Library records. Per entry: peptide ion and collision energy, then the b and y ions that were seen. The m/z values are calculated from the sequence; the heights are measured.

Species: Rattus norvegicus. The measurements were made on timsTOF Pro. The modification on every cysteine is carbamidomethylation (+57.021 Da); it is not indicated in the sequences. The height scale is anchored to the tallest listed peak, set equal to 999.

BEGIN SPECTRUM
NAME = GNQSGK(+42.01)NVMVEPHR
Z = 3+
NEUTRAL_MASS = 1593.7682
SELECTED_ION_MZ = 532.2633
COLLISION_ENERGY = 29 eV
mass;RelativeIntensity;ion
387.162;605;b4
409.231;907;y3
538.273;999;y4
604.814;898;y10^2
614.289;513;b6
637.342;871;y5
648.330;770;y11^2
712.359;486;y12^2
728.332;760;b7
768.382;806;y6
769.381;403;y13^2
827.401;412;b8
867.451;321;y7
981.493;220;y8
1151.599;486;y9
END SPECTRUM

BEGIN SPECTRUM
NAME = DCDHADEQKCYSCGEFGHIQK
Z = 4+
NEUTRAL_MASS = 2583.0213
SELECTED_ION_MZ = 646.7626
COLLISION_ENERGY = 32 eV
mass;RelativeIntensity;ion
582.336;550;y5
630.224;741;b10^2
714.215;674;b6
729.404;864;y6
743.316;999;y12^2
755.272;662;b12^2
843.257;898;b7
858.447;382;y7
915.468;786;y8
928.319;752;b15^2
971.316;393;b8
1075.499;595;y9
1099.411;505;b9
END SPECTRUM

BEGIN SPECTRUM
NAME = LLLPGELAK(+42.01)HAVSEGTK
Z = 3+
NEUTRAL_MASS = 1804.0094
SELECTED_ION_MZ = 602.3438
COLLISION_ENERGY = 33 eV
mass;RelativeIntensity;ion
227.175;172;b2
248.160;31;y2
305.182;57;y3
340.259;37;b3
414.714;32;y8^2
434.225;56;y4
437.312;16;b4
494.334;8;b5
499.767;20;y9^2
521.257;180;y5
535.285;52;y10^2
591.828;83;y11^2
620.325;99;y6
623.376;13;b6
656.349;86;y12^2
684.859;201;y13^2
691.362;144;y7
733.386;999;y14^2
736.460;7;b7
789.928;320;y15^2
828.421;127;y8
846.470;47;y16^2
998.527;93;y9
1069.564;49;y10
1182.648;6;y11
1311.690;16;y12
1368.712;4;y13
END SPECTRUM

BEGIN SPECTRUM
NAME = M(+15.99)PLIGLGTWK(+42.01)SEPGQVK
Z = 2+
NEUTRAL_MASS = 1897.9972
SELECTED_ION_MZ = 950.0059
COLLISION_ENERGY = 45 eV
mass;RelativeIntensity;ion
245.095;396;b2
358.180;594;b3
471.264;299;b4
528.285;207;b5
528.314;999;y5
641.369;400;b6
657.357;414;y6
698.391;374;b7
744.389;229;y7
799.438;123;b8
914.494;202;y8
985.518;114;b9
1100.573;114;y9
1201.621;286;y10
1258.643;308;y11
1371.698;242;b12
1428.748;352;y13
1541.832;198;y14
END SPECTRUM

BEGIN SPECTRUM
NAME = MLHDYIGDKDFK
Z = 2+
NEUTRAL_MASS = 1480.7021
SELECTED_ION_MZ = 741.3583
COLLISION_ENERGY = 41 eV
mass;RelativeIntensity;ion
294.181;248;y2
382.191;606;b3
409.208;593;y3
497.218;655;b4
537.303;999;y4
652.330;407;y5
660.281;344;b5
709.352;730;y6
773.365;62;b6
822.436;503;y7
830.387;407;b7
945.413;434;b8
985.499;517;y8
1100.526;641;y9
1188.535;379;b10
1237.585;296;y10
END SPECTRUM

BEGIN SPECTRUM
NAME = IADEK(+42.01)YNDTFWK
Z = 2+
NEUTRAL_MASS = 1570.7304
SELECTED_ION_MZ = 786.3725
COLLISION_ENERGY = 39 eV
mass;RelativeIntensity;ion
300.155;578;b3
333.192;406;y2
429.198;523;b4
480.261;336;y3
581.308;445;y4
599.304;156;b5
696.335;624;y5
762.367;289;b6
810.378;819;y6
876.410;180;b7
973.441;726;y7
991.437;343;b8
1092.484;86;b9
1143.547;999;y8
1272.589;70;y9
1387.616;414;y10
END SPECTRUM

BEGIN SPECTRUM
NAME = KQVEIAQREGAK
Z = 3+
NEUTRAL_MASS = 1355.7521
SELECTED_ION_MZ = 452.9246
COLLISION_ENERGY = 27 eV
mass;RelativeIntensity;ion
380.209;508;y7^2
404.214;480;y4
485.272;175;b4
501.272;999;y9^2
550.807;497;y10^2
570.312;350;b10^2
598.356;310;b5
605.831;497;b11^2
614.836;553;y11^2
688.374;215;y6
759.411;293;y7
872.495;547;y8
1001.537;231;y9
1100.606;124;y10
END SPECTRUM

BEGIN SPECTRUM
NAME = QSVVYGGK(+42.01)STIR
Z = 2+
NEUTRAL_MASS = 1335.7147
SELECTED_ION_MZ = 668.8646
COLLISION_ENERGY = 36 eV
mass;RelativeIntensity;ion
216.098;390;b2
315.166;271;b3
389.251;652;y3
414.235;404;b4
476.283;205;y4
646.388;252;y5
703.410;281;y6
760.431;999;y7
923.495;595;y8
1022.563;414;y9
1121.631;224;y10
1208.663;219;y11
END SPECTRUM

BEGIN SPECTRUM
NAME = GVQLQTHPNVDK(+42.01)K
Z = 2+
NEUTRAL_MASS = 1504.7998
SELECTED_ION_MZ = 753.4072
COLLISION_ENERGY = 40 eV
mass;RelativeIntensity;ion
285.156;383;b3
317.218;999;y2
398.240;318;b4
432.245;387;y3
526.298;256;b5
531.314;399;y4
627.346;271;b6
645.357;209;y5
742.409;844;y6
764.405;341;b7
861.458;201;b8
879.468;329;y7
975.501;263;b9
980.516;500;y8
1074.569;39;b10
1108.575;170;y9
1189.596;407;b11
1221.659;197;y10
1359.702;35;b12
END SPECTRUM